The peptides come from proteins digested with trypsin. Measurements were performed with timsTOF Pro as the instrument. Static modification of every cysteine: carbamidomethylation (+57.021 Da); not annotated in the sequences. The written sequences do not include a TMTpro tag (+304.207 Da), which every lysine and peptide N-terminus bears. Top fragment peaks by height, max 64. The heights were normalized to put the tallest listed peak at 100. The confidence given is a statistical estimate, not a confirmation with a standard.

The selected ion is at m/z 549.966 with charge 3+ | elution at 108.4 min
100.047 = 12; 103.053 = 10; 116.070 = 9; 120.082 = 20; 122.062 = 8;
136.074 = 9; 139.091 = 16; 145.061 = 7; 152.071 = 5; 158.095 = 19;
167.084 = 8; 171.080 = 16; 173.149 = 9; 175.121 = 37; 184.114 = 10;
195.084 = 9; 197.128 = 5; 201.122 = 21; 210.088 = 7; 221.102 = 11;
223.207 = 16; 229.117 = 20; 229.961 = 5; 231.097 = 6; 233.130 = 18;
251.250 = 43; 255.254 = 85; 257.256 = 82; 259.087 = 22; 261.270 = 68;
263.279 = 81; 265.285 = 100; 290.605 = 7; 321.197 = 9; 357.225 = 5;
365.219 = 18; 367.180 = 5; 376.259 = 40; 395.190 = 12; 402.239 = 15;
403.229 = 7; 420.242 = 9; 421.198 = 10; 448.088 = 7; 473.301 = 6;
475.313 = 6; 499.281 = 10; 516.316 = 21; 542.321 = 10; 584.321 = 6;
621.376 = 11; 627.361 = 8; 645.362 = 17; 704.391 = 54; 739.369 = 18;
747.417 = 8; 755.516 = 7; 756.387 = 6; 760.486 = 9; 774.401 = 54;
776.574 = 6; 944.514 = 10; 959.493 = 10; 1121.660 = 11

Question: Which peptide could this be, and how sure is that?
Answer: APSSGAVEEILDR - near certain

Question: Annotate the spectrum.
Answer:
- y1-NH3, 158.095
- y1, 175.121
- b1, 376.259
- y3, 403.229
- b2, 473.301
- y4-NH3, 499.281
- y4, 516.316
- b3-H2O, 542.321
- y5, 645.362
- b5, 704.391
- y6-H2O, 756.387
- y6, 774.401
- y8, 944.514

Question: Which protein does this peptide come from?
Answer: BET1-like protein (H671_3g10424, A0A098KXC7), residues 88 to 100; number of other genes with the same peptide: 1.

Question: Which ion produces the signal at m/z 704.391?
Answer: m/z 704.391 = b5; the first 5 residues (APSSG), charge 1+.